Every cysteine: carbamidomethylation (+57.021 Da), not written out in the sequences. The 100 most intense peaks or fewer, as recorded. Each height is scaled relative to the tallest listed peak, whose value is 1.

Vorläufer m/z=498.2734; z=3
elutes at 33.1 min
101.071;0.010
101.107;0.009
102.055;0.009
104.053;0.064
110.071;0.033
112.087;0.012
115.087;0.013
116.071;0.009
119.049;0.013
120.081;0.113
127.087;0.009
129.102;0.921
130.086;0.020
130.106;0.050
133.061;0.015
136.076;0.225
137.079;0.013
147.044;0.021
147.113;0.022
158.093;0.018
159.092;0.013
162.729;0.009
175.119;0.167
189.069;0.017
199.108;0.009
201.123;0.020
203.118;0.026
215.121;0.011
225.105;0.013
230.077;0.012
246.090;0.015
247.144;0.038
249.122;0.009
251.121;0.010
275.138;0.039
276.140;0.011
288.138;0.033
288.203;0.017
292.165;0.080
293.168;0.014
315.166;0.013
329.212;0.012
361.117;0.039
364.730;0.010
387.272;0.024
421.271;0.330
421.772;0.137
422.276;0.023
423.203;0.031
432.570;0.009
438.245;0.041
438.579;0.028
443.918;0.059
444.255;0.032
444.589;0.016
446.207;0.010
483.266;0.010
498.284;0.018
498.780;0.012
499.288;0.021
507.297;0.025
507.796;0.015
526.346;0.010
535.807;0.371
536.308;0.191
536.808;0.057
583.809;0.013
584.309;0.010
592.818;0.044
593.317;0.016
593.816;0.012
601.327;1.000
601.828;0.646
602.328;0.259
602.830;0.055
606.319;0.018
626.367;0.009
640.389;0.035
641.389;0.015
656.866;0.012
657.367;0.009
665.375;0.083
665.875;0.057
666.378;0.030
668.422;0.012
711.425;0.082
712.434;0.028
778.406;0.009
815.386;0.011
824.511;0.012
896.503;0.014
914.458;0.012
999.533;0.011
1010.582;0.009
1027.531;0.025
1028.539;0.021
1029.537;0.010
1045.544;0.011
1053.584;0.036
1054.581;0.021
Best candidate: YKMGGDIANRVLR - 0.99
Formula: C64H109N21O18S | Organism: Homo sapiens | Observed mass: 1491.798 Da
Peak annotations: K immonium 101.107, M immonium 104.053, R-NH3 immonium 112.087, Y immonium 136.076, Y immonium iso1 137.079, y1-NH3 158.093, y1 175.119, int MG 189.069, int GGD 230.077, int MGG 246.090, b2-NH3 275.138, b2-NH3 iso1 276.140, y2 288.203, b2 292.165, b2 iso1 293.168, y5++ 329.212, int MGGD 361.117, y6++ 364.730, y3 387.272, y7++ 421.271, y7++ iso1 421.772, y7++ iso2 422.276, b3 423.203, y12+++ 443.918, y12+++ iso1 444.255, y12+++ iso2 444.589, y9++ 507.297, y9++ iso1 507.796, y4-NH3 526.346, y10++ 535.807, y10++ iso1 536.308, y10++ iso2 536.808, y11-NH3++ 592.818, y11-NH3++ iso1 593.317, y11-NH3++ iso2 593.816, y11++ 601.327, y11++ iso1 601.828, y11++ iso2 602.328, y11++ iso3 602.830, y5-NH3 640.389, y5-NH3 iso1 641.389, y12-NH3++ 656.866, y12-NH3++ iso1 657.367, y12++ 665.375, y12++ iso1 665.875, y12++ iso2 666.378, y6-NH3 711.425, y6-NH3 iso1 712.434, y7-NH3 824.511, y10-NH3 1053.584, y10-NH3 iso1 1054.581

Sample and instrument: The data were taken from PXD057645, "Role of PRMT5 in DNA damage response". Derived from Homo sapiens. Cleavage enzyme: trypsin. Acquisition: HCD on Orbitrap Exploris 240.